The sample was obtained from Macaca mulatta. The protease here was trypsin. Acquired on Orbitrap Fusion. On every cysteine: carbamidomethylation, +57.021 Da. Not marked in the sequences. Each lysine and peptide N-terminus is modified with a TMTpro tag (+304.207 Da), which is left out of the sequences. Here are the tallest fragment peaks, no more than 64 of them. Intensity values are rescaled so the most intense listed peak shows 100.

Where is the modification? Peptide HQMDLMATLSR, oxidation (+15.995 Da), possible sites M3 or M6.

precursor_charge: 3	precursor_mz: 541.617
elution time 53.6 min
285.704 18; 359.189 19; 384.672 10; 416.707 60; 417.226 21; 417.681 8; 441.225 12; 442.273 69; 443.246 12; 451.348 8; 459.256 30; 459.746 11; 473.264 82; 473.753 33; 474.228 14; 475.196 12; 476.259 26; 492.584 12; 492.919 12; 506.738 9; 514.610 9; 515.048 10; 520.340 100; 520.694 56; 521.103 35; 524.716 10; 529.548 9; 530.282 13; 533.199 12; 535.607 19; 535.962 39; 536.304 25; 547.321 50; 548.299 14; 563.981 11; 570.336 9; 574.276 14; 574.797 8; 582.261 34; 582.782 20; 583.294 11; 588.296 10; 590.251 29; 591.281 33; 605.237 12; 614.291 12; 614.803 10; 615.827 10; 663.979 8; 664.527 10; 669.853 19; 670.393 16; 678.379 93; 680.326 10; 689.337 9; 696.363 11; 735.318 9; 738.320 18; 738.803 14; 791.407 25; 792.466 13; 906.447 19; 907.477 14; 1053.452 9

Ion evidence (b4^2 at 416.707, y6 at 678.379 and y8 at 906.447) fits M3, not M6. Modification site M3, peptide HQM[Oxidation]DLMATLSR.

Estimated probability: 99%
Fragment annotation:
678.379: y6
442.273: b1
416.707: b4^2
547.321: y5
582.261: y10-H2O^2
591.281: y10^2
459.256: y4-NH3
582.782: y10-NH3^2
535.607: precursor-H2O^3
906.447: y8
359.189: b3^2
574.276: b7^2
530.282: y5-NH3
570.336: b2